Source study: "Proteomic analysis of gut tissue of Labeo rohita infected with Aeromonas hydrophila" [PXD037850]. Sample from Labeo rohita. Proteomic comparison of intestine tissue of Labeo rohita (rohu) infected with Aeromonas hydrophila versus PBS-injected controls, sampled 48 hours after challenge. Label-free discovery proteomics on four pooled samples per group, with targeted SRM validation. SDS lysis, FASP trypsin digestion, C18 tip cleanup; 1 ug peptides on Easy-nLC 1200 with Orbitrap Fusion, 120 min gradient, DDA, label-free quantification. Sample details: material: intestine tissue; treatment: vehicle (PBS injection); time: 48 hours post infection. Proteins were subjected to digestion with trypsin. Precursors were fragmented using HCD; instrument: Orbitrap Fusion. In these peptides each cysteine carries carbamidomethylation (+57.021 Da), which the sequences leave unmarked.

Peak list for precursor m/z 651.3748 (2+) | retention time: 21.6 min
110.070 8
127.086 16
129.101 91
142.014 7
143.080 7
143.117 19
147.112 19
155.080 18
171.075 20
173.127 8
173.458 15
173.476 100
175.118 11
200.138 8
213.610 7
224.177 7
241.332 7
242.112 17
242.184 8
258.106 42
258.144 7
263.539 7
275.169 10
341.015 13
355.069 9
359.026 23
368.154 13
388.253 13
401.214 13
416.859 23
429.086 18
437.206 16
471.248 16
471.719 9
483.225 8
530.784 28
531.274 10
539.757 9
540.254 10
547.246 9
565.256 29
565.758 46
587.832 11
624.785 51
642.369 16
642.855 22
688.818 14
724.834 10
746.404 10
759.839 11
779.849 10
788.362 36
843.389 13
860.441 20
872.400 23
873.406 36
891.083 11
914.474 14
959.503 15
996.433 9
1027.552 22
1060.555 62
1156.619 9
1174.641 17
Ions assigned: 129.101 (y_1-H2O); 147.112 (y_1); 224.177 (b_2-H2O); 242.184 (b_2); 258.144 (y_2-NH3); 275.169 (y_2); 388.253 (y_3); 471.248 (y_8-H2O(2+)); 530.784 (y_9(2+)); 642.369 (parent-H2O(2+)); 642.855 (parent-NH3(2+)); 746.404 (y_6); 860.441 (y_7); 959.503 (y_8); 1060.555 (y_9); 1156.619 (y_10-NH3)
Putative peptide: KITVNKDDIQK
P(correct): 99%
Lower-ranked matches: none
Modified residues: none | Chemical formula: C56H100N16O19 | Calculated mass: 1300.7351 Da | Explained intensity: 29% | Backbone bonds with an ion: 7 of 10 | Protein: Myosin-11-like isoform X1 (ROHU_015601, A0A498NNZ3) | Residues: 67-77 | Order taken from the database: K1-I2, K6-D8